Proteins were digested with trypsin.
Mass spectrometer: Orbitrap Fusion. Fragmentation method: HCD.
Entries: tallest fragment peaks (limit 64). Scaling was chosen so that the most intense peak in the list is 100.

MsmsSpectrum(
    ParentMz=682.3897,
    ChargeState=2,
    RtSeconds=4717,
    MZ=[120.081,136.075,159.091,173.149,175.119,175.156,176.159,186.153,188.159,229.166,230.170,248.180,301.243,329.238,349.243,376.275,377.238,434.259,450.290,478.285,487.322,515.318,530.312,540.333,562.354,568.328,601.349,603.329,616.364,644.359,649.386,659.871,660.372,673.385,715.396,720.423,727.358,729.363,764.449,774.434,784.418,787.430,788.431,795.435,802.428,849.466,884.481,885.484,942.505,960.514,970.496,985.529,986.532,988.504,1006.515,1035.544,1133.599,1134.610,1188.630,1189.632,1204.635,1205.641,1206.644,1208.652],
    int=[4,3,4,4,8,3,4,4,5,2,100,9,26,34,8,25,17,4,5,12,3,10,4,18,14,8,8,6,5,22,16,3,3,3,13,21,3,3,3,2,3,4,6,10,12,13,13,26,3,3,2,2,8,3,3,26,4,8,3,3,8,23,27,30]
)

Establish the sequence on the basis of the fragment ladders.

The precursor is at m/z 682.3897, its charge is 2+, and its neutral mass is 1362.765 Da.

The y-ion series, read from the C-terminus, with a start of 19.018 (water plus a proton):
y1 376.275: +357.257 = K(+229.16)
y2 562.354: +186.079 = W
y3 649.386: +87.032 = S
y4 720.423: +71.037 = A
y5 849.466: +129.043 = E
y6 1035.544: +186.078 = W
MH+ - last y ion: 328.23 = V with the terminal +229.16

b series, reading in from the N-terminus, initial value a proton (1.007):
b1 329.238: +328.231 = V with the terminal +229.16
b2 515.318: +186.080 = W
b3 644.359: +129.041 = E
b4 715.396: +71.037 = A
b5 802.428: +87.032 = S
b6 988.504: +186.076 = W
MH+ less water exceeds the last b ion by 357.26, corresponding to K(+229.16)

The assignment is (tmt)-VWEASWK(tmt), and calculation gives its mass as 1362.770 Da.

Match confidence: 99%
Ions assigned: 159.09 = Imm-W; 230.17 = intact tag; 301.24 = a1; 329.24 = b1; 376.28 = y1; 487.32 = a2; 515.32 = b2; 562.35 = y2; 616.36 = a3; 644.36 = b3; 649.39 = y3; 673.39 = p-H2O^2; 715.40 = b4; 720.42 = y4; 774.43 = a5; 784.42 = b5-H2O; 802.43 = b5; 849.47 = y5; 960.51 = a6; 970.50 = b6-H2O; 988.50 = b6; 1035.54 = y6